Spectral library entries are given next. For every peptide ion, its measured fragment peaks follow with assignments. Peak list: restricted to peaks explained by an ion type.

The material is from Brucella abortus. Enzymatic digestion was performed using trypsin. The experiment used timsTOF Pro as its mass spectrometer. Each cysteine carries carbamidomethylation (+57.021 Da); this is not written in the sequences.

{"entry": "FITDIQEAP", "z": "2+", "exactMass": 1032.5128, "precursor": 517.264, "mzs": [233.166,261.158,362.207,426.198,477.231,572.316,847.410], "intensities": [20,9,10,10,100,33,15], "label": ["a2","b2","b3","y4-H2O","b4","b5-H2O","b7"]}
Conf.: high

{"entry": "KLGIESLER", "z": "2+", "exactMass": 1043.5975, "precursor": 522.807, "mzs": [242.187,284.195,504.277,514.290,514.794,633.325,746.397,785.422,803.427,916.508,1044.607], "intensities": [1,1,10,8,9,13,2,1,52,21,100], "label": ["b2","internal LGI","y4","precursor-NH3++","precursor-NH3++ isotope","y5","y6","y7-H2O","y7","y8","precursor"]}
Conf.: very high

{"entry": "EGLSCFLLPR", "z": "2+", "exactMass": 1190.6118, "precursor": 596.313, "mzs": [248.068,272.168,300.155,369.178,374.246,385.253,498.341,547.216,645.409,788.421,805.436,892.469], "intensities": [46,21,16,18,14,8,73,10,86,16,100,83], "label": ["internal SC","y2","b3","b4-H2O","internal FLL","y3","y4","b5","y5","y6-NH3","y6","y7"]}
Conf.: very high

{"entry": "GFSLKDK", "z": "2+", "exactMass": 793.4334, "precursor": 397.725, "mzs": [244.128,262.144,274.120,295.676,390.235,444.245,486.292,503.319,590.350,719.410], "intensities": [13,19,8,15,37,25,9,17,100,5], "label": ["y2-H2O","y2","b3-H2O","y5++","y3","internal SLKD","y4-NH3","y4","y5","y6-H2O"]}
Conf.: high